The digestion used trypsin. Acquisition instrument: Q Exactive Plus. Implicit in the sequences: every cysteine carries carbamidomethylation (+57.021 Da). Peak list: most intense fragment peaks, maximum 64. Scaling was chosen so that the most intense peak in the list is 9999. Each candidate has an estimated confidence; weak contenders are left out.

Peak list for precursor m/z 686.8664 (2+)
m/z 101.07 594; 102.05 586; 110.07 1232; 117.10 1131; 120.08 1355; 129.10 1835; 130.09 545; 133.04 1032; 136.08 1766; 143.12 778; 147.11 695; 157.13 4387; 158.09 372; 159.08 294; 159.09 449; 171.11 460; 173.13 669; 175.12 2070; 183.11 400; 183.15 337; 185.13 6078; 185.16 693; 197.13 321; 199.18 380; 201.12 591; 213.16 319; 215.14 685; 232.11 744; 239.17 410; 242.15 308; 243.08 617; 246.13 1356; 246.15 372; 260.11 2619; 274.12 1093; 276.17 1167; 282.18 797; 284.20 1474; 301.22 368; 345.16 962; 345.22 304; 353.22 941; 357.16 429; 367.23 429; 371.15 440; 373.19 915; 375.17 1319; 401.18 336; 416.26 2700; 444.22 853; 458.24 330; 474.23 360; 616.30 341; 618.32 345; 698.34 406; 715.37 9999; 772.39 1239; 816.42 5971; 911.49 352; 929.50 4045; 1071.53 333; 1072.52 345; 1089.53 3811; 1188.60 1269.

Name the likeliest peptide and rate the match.
AIVCLTPSDAVAR - secure, 99%

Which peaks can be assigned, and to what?
133.04  immonium C(cam)
143.12  AV-CO internal
157.13  a2
158.09  y1-NH3
171.11  AV internal
175.12  y1
185.13  b2
185.16  IV-CO internal
197.13  LT-H2O internal
213.16  IV internal
215.14  LT internal
232.11  VC-CO internal
242.15  AVA internal
246.13  CL-CO internal
246.15  y2
260.11  VC internal
274.12  CL internal
284.20  b3
345.22  y3
357.16  CLT-H2O internal
371.15  PSDA internal
373.19  IVC internal
375.17  CLT internal
416.26  y4
444.22  b4
474.23  VCLT internal
618.32  y6
698.34  y7-NH3
715.37  y7
816.42  y8
911.49  y9-H2O
929.50  y9
1071.53  y10-H2O
1072.52  y10-H2O+i
1089.53  y10
1188.60  y11

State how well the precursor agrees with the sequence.
The m/z calculates to 686.8663, so the error is +0.2 ppm.